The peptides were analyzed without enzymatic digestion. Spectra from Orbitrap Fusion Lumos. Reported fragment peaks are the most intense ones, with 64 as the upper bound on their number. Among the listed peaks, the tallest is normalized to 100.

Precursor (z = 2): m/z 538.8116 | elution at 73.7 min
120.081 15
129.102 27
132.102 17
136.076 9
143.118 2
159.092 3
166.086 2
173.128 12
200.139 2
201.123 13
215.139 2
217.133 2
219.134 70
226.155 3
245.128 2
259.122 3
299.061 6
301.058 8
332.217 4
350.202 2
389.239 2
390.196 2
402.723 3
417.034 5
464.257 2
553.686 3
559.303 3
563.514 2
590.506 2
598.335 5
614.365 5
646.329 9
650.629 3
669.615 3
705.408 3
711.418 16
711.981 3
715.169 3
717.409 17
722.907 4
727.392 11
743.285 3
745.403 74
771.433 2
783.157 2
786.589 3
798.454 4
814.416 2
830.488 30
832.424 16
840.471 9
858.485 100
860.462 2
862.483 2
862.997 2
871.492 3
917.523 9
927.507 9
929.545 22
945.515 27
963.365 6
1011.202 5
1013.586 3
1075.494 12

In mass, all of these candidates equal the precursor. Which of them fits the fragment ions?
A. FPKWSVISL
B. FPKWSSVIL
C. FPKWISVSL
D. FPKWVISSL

A.

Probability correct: 99%
Annotation: {"immonium F": 120.081, "y1": 132.102, "immonium W": 159.092, "y2-18": 201.123, "a2": 217.133, "y2": 219.134, "internal PK": 226.155, "b2": 245.128, "y3": 332.217, "b8-18^2+": 464.257, "b4": 559.303, "internal PKWSV": 598.335, "b5": 646.329, "internal PKWSVI": 711.418, "a6": 717.409, "b6-18": 727.392, "b6": 745.403, "a7": 830.488, "b7-18": 840.471, "b7": 858.485, "a8": 917.523, "b8-18": 927.507, "y8": 929.545, "b8": 945.515}